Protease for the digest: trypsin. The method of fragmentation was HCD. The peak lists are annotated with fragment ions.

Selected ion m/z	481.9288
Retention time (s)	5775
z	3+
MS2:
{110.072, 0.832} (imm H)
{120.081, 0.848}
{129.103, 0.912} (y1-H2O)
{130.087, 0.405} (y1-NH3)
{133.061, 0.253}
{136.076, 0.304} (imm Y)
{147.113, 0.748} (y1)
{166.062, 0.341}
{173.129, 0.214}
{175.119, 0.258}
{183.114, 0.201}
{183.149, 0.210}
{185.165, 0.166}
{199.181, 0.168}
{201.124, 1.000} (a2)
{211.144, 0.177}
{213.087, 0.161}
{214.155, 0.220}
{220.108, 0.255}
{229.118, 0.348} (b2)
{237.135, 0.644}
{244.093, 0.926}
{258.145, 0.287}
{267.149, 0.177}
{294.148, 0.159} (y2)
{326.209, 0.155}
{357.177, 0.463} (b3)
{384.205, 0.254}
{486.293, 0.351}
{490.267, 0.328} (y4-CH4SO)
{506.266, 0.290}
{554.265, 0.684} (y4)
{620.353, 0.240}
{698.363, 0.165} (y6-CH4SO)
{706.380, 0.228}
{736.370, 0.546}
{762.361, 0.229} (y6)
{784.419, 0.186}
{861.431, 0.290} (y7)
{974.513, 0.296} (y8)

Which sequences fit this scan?
IDQILVAHPYM[Oxidation]K
Confidence: secure, 99%

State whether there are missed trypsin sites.
Missed cleavages: none.

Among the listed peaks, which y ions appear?
y1, y2, y4, y6, y7 and y8.

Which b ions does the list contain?
b2 and b3.

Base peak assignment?
Peak at m/z 201.124, assigned a2: the first 2 residues (ID), charge 1+, minus CO.